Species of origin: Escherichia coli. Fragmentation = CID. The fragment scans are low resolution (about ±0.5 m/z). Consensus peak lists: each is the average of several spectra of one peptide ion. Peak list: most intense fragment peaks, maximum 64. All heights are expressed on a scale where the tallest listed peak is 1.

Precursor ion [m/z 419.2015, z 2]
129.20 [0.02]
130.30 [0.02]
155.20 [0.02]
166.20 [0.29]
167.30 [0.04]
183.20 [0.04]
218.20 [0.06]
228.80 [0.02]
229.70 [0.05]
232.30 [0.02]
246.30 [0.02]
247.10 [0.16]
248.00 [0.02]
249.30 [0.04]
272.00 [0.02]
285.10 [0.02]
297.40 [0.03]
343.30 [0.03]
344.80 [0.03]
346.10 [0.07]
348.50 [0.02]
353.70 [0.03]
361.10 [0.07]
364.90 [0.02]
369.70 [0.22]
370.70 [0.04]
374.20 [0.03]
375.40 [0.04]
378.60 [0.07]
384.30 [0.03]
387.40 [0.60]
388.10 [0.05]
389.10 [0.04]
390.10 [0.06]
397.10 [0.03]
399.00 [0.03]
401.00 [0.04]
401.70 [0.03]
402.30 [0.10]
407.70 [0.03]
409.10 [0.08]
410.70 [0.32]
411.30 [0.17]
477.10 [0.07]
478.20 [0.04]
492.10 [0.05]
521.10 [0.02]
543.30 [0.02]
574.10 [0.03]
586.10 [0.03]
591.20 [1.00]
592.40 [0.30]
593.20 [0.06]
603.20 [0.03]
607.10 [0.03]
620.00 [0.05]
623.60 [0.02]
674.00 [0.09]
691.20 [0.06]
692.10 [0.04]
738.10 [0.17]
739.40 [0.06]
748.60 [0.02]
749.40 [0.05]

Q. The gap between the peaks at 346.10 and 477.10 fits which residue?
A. Gap: 131.00 | Match: methionine (M) | Residue mass: 131.04

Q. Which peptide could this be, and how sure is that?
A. {"VM(ox)NMQAK": 0.99}

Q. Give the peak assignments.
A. y5 at 591.20 | y6(2+) at 369.70 | y6 at 738.10 | b2 at 247.10 | y3 at 346.10 | y4 at 477.10 | b3 at 361.10 | b6 at 691.20 | y2 at 218.20 | b4 at 492.10 | b5-NH3 at 603.20

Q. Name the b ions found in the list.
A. b2, b3, b4 and b6.

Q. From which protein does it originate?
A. Large ribosomal subunit protein bL25 (rplY, P68919), residues 47 to 53.

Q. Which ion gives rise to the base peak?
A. At m/z 591.20 the ion is y5, which denotes the last 5 residues (NMQAK), charge 1+.

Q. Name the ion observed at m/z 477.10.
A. Peak at m/z 477.10, assigned y4: the last 4 residues (MQAK), charge 1+.